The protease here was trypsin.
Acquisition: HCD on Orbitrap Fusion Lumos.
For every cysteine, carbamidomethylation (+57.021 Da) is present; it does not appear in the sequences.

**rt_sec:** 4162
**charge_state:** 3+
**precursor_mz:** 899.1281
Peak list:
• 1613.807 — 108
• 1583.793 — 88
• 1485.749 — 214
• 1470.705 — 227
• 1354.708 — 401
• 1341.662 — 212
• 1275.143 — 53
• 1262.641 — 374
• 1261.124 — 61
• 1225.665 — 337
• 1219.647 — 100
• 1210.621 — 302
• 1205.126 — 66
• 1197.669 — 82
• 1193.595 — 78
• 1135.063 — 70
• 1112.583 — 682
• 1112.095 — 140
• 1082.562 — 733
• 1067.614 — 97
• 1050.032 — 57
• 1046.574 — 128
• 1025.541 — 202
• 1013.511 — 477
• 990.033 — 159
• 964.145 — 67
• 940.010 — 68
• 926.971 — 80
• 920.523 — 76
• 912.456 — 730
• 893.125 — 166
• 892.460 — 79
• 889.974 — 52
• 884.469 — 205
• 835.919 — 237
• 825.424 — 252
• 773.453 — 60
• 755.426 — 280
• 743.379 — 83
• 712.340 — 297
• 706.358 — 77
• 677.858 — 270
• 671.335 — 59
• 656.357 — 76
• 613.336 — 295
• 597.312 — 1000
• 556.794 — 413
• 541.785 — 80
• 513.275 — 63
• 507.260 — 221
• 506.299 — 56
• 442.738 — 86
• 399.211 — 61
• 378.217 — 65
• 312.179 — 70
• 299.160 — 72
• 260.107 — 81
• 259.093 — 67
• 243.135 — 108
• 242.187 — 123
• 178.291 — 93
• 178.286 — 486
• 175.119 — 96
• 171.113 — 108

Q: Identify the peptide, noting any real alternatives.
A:
1. RISPMAVEEVIEMQGLSLDPTSHR [almost certain, 99%]

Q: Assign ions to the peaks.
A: y(1) = 175.119; y(2) = 312.179; y(3) = 399.211; y(5) = 597.312; y(5)^2 = 299.160; y(6) = 712.340; y(7) = 825.424; y(8) = 912.456; y(9) = 1025.541; y(9)^2 = 513.275; y(10) = 1082.562; y(10)^2 = 541.785; y(11) = 1210.621; y(12) = 1341.662; y(12)^2 = 671.335; y(13) = 1470.705; y(14) = 1583.793; b(6) = 656.357; b(7) = 755.426; b(7)^2 = 378.217; b(8) = 884.469; b(8)^2 = 442.738; b(9) = 1013.511; b(9)^2 = 507.260; b(10) = 1112.583; b(10)^2 = 556.794; b(11) = 1225.665; b(11)^2 = 613.336; b(12) = 1354.708; b(12)^2 = 677.858; b(13) = 1485.749; b(13)^2 = 743.379; b(14) = 1613.807; b(15)^2 = 835.919; b(16)^2 = 892.460; b(19)^2 = 1050.032; b(23)^2 = 1261.124; y(11)-NH3 = 1193.595; b(17)-H2O^2 = 926.971; a(11) = 1197.669; precursor-H2O^3 = 893.125; int AV = 171.113; int IE = 243.135; int EE = 259.093; int MQ = 260.107

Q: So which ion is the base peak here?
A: m/z 597.312 is y(5): the last 5 residues (PTSHR), charge 1+.

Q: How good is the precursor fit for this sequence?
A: Theory gives m/z 899.1229; the error is then +5.8 ppm.

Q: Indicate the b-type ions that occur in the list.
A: b6, b7, b8, b9, b10, b11, b12, b13, b14, b15, b16, b19 and b23.